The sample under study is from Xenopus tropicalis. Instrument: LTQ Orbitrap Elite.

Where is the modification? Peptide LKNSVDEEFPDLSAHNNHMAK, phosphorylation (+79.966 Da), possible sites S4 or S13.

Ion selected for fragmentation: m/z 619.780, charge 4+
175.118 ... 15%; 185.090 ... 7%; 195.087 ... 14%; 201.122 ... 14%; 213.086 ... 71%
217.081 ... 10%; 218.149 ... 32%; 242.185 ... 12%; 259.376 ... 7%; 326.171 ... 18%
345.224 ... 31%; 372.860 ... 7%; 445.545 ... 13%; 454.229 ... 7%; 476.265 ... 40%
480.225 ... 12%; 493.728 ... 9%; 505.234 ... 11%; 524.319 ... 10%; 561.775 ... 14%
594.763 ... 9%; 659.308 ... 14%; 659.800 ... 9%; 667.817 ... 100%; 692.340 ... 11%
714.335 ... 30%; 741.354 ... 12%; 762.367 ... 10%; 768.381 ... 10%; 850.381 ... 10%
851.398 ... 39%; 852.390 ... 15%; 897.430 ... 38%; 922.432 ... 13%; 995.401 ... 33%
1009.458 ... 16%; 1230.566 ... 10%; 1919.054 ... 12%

The modified site is S4, giving LKNS(ph)VDEEFPDLSAHNNHMAK. S4, not S13, is consistent with y12²⁺ at 667.817, b8 at 995.401 and y9 at 1009.458.

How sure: 0.99
Peak annotations: internal PD-CO (185.090) | y2-NH3 (201.122) | internal PD (213.086) | y2 (218.149) | b2 (242.185) | internal PDL (326.171) | y12³⁺ (445.545) | y9²⁺ (505.234) | b5-H3PO4 (524.319) | y10²⁺ (561.775) | y12-NH3²⁺ (659.308) | y12-NH3²⁺ isotope (659.800) | y12²⁺ (667.817) | y6 (714.335) | y13²⁺ (741.354) | b7-H3PO4 (768.381) | y7 (851.398) | y7 isotope (852.390) | b8-H3PO4 (897.430) | y8 (922.432) | b8 (995.401) | y9 (1009.458)